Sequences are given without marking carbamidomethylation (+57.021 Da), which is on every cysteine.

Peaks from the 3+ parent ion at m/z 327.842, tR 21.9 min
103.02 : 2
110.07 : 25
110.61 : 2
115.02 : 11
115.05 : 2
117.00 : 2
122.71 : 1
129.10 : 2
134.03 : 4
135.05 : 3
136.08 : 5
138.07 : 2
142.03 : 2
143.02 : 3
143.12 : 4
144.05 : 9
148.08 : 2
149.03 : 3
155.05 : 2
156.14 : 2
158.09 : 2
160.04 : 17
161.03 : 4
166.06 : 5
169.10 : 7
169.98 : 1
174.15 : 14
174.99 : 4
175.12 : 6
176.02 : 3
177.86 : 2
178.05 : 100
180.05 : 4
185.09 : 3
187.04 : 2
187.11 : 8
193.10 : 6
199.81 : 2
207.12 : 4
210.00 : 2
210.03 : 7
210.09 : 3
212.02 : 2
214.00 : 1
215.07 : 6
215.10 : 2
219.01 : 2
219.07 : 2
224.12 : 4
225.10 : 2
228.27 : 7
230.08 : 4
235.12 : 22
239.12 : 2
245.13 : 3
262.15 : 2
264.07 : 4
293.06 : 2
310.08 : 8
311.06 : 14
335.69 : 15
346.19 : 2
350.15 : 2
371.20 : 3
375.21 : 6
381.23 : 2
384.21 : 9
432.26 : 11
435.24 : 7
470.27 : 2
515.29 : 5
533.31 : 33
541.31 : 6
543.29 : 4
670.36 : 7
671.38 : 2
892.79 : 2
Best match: VDPHTGISR 99%
PTMs: none
Elemental formula: C41H68N14O14
Theoretical neutral mass: 980.5039 Da
Bonds covered: 6 of 8
Protein: RNA-binding protein squid-like isoform X1 (LOC112451790, A0A6J1PDS6)
Annotated peaks: y1 (175.12), y2 (262.15), y4 (432.26), y5 (533.31), y6 (670.36), y6++ (335.69), y7++ (384.21), b2 (215.10), y1-NH3 (158.09), y2-NH3 (245.13), y5-H2O (515.29), y7-H2O++ (375.21), a2 (187.11), internal DPH (350.15), imm H (110.07)

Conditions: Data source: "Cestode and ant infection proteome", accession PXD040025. The sample was prepared from Temnothorax nylanderi. The proteins underwent trypsin digestion. Acquisition details: instrument Q Exactive HF, fragmentation HCD.